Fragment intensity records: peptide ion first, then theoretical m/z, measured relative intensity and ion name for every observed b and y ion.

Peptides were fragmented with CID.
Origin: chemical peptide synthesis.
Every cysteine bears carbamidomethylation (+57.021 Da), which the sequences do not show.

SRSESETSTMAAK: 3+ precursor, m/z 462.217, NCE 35
147.113:452 y1
166.090:12 b3++
218.150:2247 y2
244.140:387 b2
261.141:98 y5++
274.127:236 b5++
289.187:369 y3
304.657:601 y6++
338.648:1357 b6++
355.181:1581 y7++
389.172:2754 b7++
420.228:1077 y4
432.688:1907 b8++
460.215:45 b4
463.218:81 y9++
483.212:176 b9++
521.275:1922 y5
527.740:459 y10++
547.247:564 b5
548.732:1482 b10++
571.256:1033 y11++
584.251:9999 b11++
608.307:2201 y6
619.770:3022 b12++
649.306:284 y12++
676.290:828 b6
709.355:1050 y7
777.337:316 b7
838.398:181 y8
864.369:32 b8
965.417:40 b9

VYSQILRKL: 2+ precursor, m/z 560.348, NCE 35
260.197:1100 y2
263.139:2993 b2
265.195:20 y4++
321.737:82 y5++
350.171:1015 b3
385.766:372 y6++
416.298:3176 y3
429.282:9848 y7++
478.230:786 b4
494.801:2966 b8++
510.814:8627 y8++
529.382:6591 y4
591.314:1031 b5
642.466:4172 y5
704.398:467 b6
770.525:2536 y6
857.557:9999 y7
860.499:3296 b7
988.594:294 b8
1020.620:433 y8

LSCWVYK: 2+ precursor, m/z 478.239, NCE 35
147.113:427 y1
201.123:2326 b2
310.176:2043 y2
361.154:273 b3
378.181:1985 y5++
409.245:468 y3
421.697:516 y6++
547.233:176 b4
595.324:1750 y4
646.302:887 b5
755.354:9999 y5
809.365:1000 b6
842.387:4555 y6

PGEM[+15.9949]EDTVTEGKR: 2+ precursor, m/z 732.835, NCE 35
284.124:1293 b3
303.214:269 y2
345.201:57 y6++
360.235:4492 y3
395.725:350 y7++
431.159:1297 b4
453.238:122 y8++
489.278:2156 y4
517.759:47 y9++
560.202:1961 b5
590.326:6352 y5
591.277:2829 y10++
645.780:451 b12++
655.798:1683 y11++
675.229:8490 b6
684.309:2944 y12++
689.394:3352 y6
776.277:408 b7
790.442:9999 y7
875.345:879 b8
905.469:5063 y8
976.393:390 b9
1034.511:3947 y9
1105.435:1117 b10
1162.457:12 b11
1181.547:1636 y10
1290.552:2780 b12
1310.589:117 y11
1367.611:628 y12

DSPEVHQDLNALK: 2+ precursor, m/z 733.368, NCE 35
260.197:207 y2
300.119:148 b3
331.234:228 y3
333.148:11 b6++
337.198:27 y6++
397.177:14 b7++
401.227:690 y7++
429.162:677 b4
445.277:384 y4
454.691:22 b8++
469.756:716 y8++
511.233:197 b9++
519.291:699 y9++
528.230:633 b5
558.361:1448 y5
568.254:198 b10++
583.812:537 y10++
603.773:523 b11++
632.338:5966 y11++
660.315:193 b12++
665.289:1009 b6
673.388:1127 y6
675.854:9999 y12++
793.348:668 b7
801.446:1836 y7
908.374:907 b8
938.505:5268 y8
1021.458:424 b9
1037.574:1127 y9
1135.501:332 b10
1166.616:405 y10
1206.539:628 b11
1263.669:151 y11
1319.623:915 b12

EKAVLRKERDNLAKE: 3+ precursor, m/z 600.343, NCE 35
174.100:8 y3++
258.145:239 b2
271.171:158 b5++
276.155:1265 y2
329.182:417 b3
345.177:41 y6++
347.193:351 y3
349.221:42 b6++
413.269:123 b7++
423.227:522 y7++
428.250:254 b4
460.277:221 y4
477.790:212 b8++
487.749:334 y8++
541.334:357 b5
551.796:9374 y9++
555.841:1337 b9++
574.320:1899 y5
613.354:2697 b10++
629.847:180 y10++
670.376:194 b11++
686.389:902 y11++
689.346:552 y6
697.436:74 b6
726.918:925 b12++
735.923:1477 y12++
762.436:9999 b13++
771.442:9799 y13++
825.531:145 b7
826.484:9403 b14++
835.489:511 y14++
845.448:160 y7
954.573:251 b8
974.490:16 y8
1102.585:113 y9
1110.674:12 b9
1225.701:20 b10

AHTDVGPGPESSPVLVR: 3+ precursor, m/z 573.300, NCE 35
175.119:209 y1
194.139:4 y3++
209.103:215 b2
213.093:19 b4++
262.627:6 b5++
274.187:306 y2
291.138:3 b6++
292.200:1656 y5++
310.151:129 b3
335.716:324 y6++
339.664:308 b7++
368.175:779 b8++
379.232:110 y7++
387.271:591 y3
416.701:308 b9++
425.178:205 b4
481.222:2157 b10++
486.340:468 y4
492.280:4563 y9++
520.790:257 y10++
524.246:5878 b5
568.254:81 b12++
581.268:1470 b6
583.393:9999 y5
597.828:7675 y12++
616.781:116 b13++
647.362:278 y13++
666.315:358 b14++
670.425:2132 y6
678.321:59 b7
704.875:132 y14++
722.857:651 b15++
735.342:3354 b8
755.399:298 y15++
757.457:2612 y7
772.391:1274 b16++
832.395:10 b9
886.499:301 y8
961.437:453 b10
983.552:750 y9
1040.573:260 y10
1048.469:120 b11
1135.501:521 b12
1137.626:41 y11
1444.707:8 b15

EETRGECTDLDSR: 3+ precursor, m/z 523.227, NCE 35
175.119:293 y1
189.093:96 y3++
245.635:583 y4++
259.092:769 b2
262.151:4157 y2
287.135:35 b5++
303.148:486 y5++
351.656:1415 b6++
353.672:2854 y6++
360.140:291 b3
377.178:9501 y3
431.672:719 b7++
433.687:3525 y7++
490.262:9999 y4
498.209:2522 y8++
516.241:45 b4
526.719:9 y9++
573.263:198 b5
604.770:763 y10++
605.289:7826 y5
653.764:2319 b11++
655.294:1488 y11++
697.280:201 b12++
702.305:315 b6
706.337:5634 y6
862.336:77 b7
866.367:1828 y7
963.384:56 b8
1052.431:11 y9
1078.411:44 b9

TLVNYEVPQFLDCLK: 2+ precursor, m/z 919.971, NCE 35
260.197:13 y2
314.207:17 b3
420.228:211 y3
428.250:117 b4
462.236:26 y7++
510.763:35 y8++
535.254:507 y4
560.297:71 y9++
591.314:424 b5
648.339:305 y5
706.350:75 y11++
720.356:970 b6
763.371:244 y12++
795.407:419 y6
812.906:308 y13++
819.425:2318 b7
869.448:109 y14++
1020.518:9999 y8
1044.536:139 b9
1119.587:1907 y9
1191.604:171 b10
1248.629:1478 y10
1304.688:394 b11
1411.693:478 y11
1419.715:183 b12
1525.736:504 y12
1579.746:72 b13
1624.804:61 y13
1692.830:188 b14

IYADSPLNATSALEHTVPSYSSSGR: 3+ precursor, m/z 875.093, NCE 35
277.155:1107 b2
319.172:39 y3
328.654:3 y6++
348.192:590 b3
372.170:20 y7++
406.204:53 y4
420.696:385 y8++
463.219:876 b4
470.230:49 y9++
493.237:156 y5
520.754:6 y10++
550.251:887 b5
589.283:228 y11++
647.304:149 b6
653.805:177 y12++
656.300:193 y6
710.347:403 y13++
743.332:287 y7
745.865:469 y14++
760.388:283 b7
789.381:637 y15++
840.385:9999 y8
842.912:933 b16++
875.424:17 y17++
932.445:1905 y18++
939.453:691 y9
940.973:267 b18++
945.468:282 b9
988.987:7 y19++
1040.501:595 y10
1046.515:129 b10
1109.537:34 b21++
1133.547:89 b11
1153.053:70 b22++
1177.560:435 y11
1204.584:116 b12
1225.079:3 b24++
1306.602:154 y12
1317.668:33 b13
1419.686:87 y13
1446.711:47 b14
1490.723:108 y14
1577.755:47 y15
1583.770:16 b15
1678.803:21 y16
1684.818:2 b16
1749.840:10 y17
1783.886:86 b17
1863.883:10 y18

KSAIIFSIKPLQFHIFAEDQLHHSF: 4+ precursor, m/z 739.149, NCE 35
214.112:31 y5+++
216.134:46 b2
253.118:269 y2
256.798:99 y6+++
257.173:99 b5++
264.122:49 y4++
287.171:52 b3
295.140:192 y7+++
330.211:194 b9+++
338.154:65 y8+++
361.833:139 y9+++
374.224:254 b7++
384.693:169 y6++
390.177:574 y3
400.255:278 b4
400.257:278 b11+++
410.856:121 y10+++
442.206:345 y7++
448.551:135 y11+++
491.966:262 b13+++
494.237:222 y12+++
513.340:565 b5
527.236:754 y4
542.246:286 y9++
543.260:370 y13+++
543.340:370 b10++
575.347:969 b15+++
615.781:835 y10++
623.641:643 y15+++
624.370:1418 b16+++
640.320:841 y5
660.408:932 b6
663.911:281 b12++
672.323:1816 y11++
691.063:1633 b18+++
729.405:1360 b19+++
740.852:25 y12++
747.440:396 b7
765.395:487 y19+++
768.379:593 y6
772.091:2162 b20+++
805.974:882 b14++
814.386:2008 y13++
814.418:2008 y20+++
855.472:1521 b22+++
860.524:1736 b8
862.517:888 b15++
878.416:582 y14++
883.406:1126 y7
889.808:882 y22+++
901.159:1251 b23+++
913.487:3098 y23+++
942.497:9999 y24+++
971.569:506 b17++
983.484:6904 y16++
988.619:921 b9
1012.448:878 y8
1036.091:571 b18++
1047.531:1110 y17++
1083.485:984 y9
1085.672:522 b10
1093.604:654 b19++
1147.589:464 y19++
1157.633:493 b20++
1198.756:292 b11
1221.124:358 y20++
1230.554:1268 y10
1277.666:116 y21++
1282.705:96 b22++
1326.814:148 b12
1343.638:237 y11
1351.234:24 b23++
1369.726:5 y23++
1394.750:4 b24++
1413.242:24 y24++
1473.883:24 b13
1480.697:39 y12
1627.765:14 y13
1724.026:5 b15